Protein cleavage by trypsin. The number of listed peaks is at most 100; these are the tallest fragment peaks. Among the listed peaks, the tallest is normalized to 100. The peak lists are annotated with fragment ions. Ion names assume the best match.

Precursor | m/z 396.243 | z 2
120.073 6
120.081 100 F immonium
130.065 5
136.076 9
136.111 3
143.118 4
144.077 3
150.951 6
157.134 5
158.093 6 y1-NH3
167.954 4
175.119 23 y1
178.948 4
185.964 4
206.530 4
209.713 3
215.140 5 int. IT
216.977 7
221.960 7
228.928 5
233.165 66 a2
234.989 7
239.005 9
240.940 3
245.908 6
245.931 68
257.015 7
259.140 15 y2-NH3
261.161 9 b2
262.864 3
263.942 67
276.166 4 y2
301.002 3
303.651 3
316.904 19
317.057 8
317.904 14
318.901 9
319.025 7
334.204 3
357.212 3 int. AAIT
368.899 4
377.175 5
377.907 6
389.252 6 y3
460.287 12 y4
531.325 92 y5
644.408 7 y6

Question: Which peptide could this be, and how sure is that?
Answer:
* FIAAITR (confident)

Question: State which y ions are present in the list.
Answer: y1, y2, y3, y4, y5 and y6.